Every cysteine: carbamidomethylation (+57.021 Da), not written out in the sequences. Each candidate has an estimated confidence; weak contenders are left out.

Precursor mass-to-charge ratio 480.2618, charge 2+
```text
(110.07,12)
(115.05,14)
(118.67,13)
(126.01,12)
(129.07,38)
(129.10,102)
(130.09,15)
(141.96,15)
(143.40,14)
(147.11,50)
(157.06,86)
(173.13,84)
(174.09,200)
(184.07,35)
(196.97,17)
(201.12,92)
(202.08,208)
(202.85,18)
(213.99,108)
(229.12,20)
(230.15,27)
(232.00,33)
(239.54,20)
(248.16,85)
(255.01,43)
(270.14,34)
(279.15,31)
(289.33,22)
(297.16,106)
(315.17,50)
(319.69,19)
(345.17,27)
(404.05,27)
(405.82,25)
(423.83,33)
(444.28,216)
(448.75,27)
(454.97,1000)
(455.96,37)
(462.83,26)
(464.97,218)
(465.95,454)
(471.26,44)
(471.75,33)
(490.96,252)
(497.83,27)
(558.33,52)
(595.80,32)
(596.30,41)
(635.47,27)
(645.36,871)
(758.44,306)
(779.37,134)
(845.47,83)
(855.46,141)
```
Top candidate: NSISNPVTK, very high, 99%
PTMs: none
Elemental formula: C40H70N12O15
Mass error: +0.7 ppm
Matched intensity: 46%
Protein: mRNA-capping enzyme (RNGTT, O60942)
Neutral mass: 958.509 Da
Order not shown by the fragments: P6-V7
Fragment assignments:
- y1 +K, 147.11
- y2 +T, 248.16
- y4 +PV, 444.28
- y5 +N, 558.33
- y6 +S, 645.36
- y7 +I, 758.44
- y8 +S, 845.47
- b2 +NS, 202.08
- b3 +I, 315.17
- y1-H2O, 129.10
- y1-NH3, 130.09
- y2-H2O, 230.15
- b2-H2O, 184.07
- b3-H2O, 297.16
- a2, 174.09
- precursor-H2O²⁺, 471.26
- precursor-NH3²⁺, 471.75
- int. SI-CO, 173.13
- int. SI, 201.12

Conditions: Sampled organism(s): Homo sapiens. Fragmentation mode: HCD.